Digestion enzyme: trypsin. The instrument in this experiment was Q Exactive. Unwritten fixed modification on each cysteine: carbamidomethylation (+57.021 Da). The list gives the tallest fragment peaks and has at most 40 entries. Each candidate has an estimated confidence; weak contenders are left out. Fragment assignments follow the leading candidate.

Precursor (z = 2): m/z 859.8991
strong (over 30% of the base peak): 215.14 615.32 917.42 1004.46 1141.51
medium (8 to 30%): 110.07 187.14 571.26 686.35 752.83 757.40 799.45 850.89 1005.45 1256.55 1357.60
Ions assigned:
1004.46 y10
615.32 y6
917.42 y9
215.14 b2
1141.51 y11
850.89 prec-H2O^2+
187.14 a2
752.83 y14^2+
1256.55 y12
686.35 y7
110.07 immonium H
1357.60 y13
571.26 y11^2+
757.40 y8
Call: TLFTDHSCAAPTNGAR
Match confidence: confident, 99%
Modifications: only the fixed ones
Precursor error: -0.3 ppm
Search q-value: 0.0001
Residues whose order the peaks leave open: T1-L2, P11-R16